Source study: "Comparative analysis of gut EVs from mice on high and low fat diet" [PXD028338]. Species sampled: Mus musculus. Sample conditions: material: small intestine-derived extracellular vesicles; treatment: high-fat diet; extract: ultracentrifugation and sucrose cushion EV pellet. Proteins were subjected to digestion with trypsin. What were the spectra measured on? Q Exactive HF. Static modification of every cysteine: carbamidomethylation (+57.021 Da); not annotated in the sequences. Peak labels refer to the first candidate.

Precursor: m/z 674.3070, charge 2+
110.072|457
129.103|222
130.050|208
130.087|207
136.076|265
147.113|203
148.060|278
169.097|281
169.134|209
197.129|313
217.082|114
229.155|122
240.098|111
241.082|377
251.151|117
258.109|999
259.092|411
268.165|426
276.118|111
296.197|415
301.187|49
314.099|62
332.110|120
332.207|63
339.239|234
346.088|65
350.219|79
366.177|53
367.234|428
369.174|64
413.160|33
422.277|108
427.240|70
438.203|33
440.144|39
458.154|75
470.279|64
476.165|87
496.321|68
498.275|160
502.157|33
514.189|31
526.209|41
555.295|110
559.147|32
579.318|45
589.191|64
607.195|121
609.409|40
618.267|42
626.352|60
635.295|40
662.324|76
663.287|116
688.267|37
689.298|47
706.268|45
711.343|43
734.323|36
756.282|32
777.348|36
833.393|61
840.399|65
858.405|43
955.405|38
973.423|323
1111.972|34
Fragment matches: 148.060: y1 +E, 276.118: y2 +Q, 169.097: b2 +AP, 268.165: b3 +V, 367.234: b4 +V, 498.275: b5 +M, 555.295: b6 +G, 858.405: b9 +SSE, 973.423: b10 +D, 130.050: y1-H2O, 258.109: y2-H2O, 259.092: y2-NH3, 711.343: b8-H2O, 840.399: b9-H2O, 339.239: a4, 470.279: a5, 169.134: int. PV-CO, 197.129: int. PV, 217.082: int. SE, 296.197: int. PVV, 314.099: int. SED-H2O, 332.110: int. SED, 427.240: int. PVVM
Putative peptide: APVVMGSSEDVQE (prob. 99%)
Chemical formula: C55H90N14O23S
Mass error: -2.2 ppm
Cleavages seen: 9 of 12
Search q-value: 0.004
Specificity: one end was not made by the enzyme
Order not shown by the fragments: A1-P2, S7-E9